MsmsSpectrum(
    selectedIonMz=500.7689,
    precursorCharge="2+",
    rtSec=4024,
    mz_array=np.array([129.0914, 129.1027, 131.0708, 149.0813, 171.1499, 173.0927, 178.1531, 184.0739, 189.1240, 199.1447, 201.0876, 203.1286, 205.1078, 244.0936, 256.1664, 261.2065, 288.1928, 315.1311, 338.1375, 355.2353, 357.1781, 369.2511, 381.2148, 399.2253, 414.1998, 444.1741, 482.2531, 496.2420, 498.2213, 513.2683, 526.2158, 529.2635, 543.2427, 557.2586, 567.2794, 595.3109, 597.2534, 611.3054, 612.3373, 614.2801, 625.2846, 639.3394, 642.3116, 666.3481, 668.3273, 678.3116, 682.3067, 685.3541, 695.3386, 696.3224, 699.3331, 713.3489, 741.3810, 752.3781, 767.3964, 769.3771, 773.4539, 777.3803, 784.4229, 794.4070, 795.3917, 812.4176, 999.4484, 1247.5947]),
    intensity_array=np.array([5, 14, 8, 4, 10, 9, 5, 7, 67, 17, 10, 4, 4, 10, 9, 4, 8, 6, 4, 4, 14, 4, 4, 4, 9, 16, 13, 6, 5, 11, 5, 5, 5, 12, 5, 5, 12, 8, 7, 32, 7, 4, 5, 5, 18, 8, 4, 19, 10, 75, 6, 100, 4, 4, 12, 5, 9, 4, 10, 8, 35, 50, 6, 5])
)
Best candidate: AENELGVVVA - 0.99
Elemental formula: C43H73N11O16
Calculated mass: 999.5237 Da
Precursor mass error: -0.4 ppm
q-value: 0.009
From protein: Exosome complex component CSL4 (EXOSC1, Q9Y3B2)
Location: 147-156
Neutral mass: 999.523 Da
Order not fixed by the main ion series: A1-E2, V9-A10
Peak assignments: 171.15 -> int(VV-CO), 173.09 -> a2, 189.12 -> y2, 199.14 -> int(VV), 201.09 -> b2, 244.09 -> int(EN), 256.17 -> int(GVV), 288.19 -> y3, 315.13 -> b3, 355.24 -> int(GVVV), 357.18 -> int(NEL), 369.25 -> y4-H2O, 399.23 -> int(ELGV), 414.20 -> int(NELG), 444.17 -> b4, 529.26 -> a5, 557.26 -> b5, 597.25 -> b6-NH3, 614.28 -> b6, 685.35 -> a7, 695.34 -> b7-H2O, 696.32 -> b7-NH3, 713.35 -> b7, 784.42 -> a8, 794.41 -> b8-H2O, 795.39 -> b8-NH3, 812.42 -> b8

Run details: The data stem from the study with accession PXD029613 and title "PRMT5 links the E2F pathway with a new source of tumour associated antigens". Organism of origin: Homo sapiens. HLA class I complexes immunoprecipitated with W6/32 antibody, eluted with acetic acid, peptides separated on ProSwift RP-1S into two pooled fractions (even/odd), label-free, Orbitrap Fusion Lumos. The sample: strain: HCT116; material: colon cancer cells. A protease was not used on the sample before the peptides were measured. The mass spectrometer was Orbitrap Fusion Lumos.